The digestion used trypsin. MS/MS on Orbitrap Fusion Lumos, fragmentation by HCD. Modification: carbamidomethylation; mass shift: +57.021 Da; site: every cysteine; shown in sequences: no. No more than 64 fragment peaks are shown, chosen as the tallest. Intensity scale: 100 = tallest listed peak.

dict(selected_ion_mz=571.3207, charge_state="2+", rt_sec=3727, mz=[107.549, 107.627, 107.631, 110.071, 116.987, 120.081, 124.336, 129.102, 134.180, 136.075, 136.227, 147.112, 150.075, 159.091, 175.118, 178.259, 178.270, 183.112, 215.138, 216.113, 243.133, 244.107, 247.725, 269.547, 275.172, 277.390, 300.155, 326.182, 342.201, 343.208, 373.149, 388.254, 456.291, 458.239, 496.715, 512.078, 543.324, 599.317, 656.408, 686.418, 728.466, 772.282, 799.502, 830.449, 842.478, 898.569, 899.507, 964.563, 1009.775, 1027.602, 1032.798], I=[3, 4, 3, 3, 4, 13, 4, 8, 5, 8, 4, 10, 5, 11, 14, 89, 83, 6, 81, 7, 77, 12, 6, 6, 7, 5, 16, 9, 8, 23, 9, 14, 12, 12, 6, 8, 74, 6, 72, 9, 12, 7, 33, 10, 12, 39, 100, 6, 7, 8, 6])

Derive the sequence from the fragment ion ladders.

The neutral mass is 1140.627 Da for the 2+ precursor at m/z 571.3207.

The y ions, taken from the C-terminus, build up from water plus a proton (19.018):
y1 175.118: +156.100 = R
y3 343.208: +168.090 = a gap (could be A + P, in either order)
y4 456.291: +113.083 = L/I
y5 543.324: +87.033 = S
y6 656.408: +113.084 = L/I
y7 842.478: +186.070 = W
y8 899.507: +57.029 = G
Last y ion to whole peptide (MH+): 242.13 = a gap (could be E + L/I, or K + N, in either order)

b series, reading in from the N-terminus, initial value a proton (1.007):
b2 243.133: +242.126 = a gap (could be E + L/I, or K + N, in either order)
b3 300.155: +57.022 = G
b5 599.317: +299.162 = a gap (could be L/I + W, in either order)

These singly charged ions give only part of the sequence: {242.126}GWLSL{168.090}R. Read L as L or I.

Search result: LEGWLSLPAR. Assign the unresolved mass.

242.126 Da is LE, whose residues add up to 242.127.
168.090 Da is PA, whose residues add up to 168.090.
The whole peptide comes to 1140.629 Da, against 1140.627 measured.

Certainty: confident
Fragment annotation: 159.091 = imm W | 175.118 = y1 | 215.138 = a2 | 216.113 = int. GW-CO | 243.133 = b2 | 244.107 = int. GW | 300.155 = b3 | 326.182 = y3-NH3 | 343.208 = y3 | 373.149 = int. EGW | 456.291 = y4 | 543.324 = y5 | 599.317 = b5 | 656.408 = y6 | 842.478 = y7 | 899.507 = y8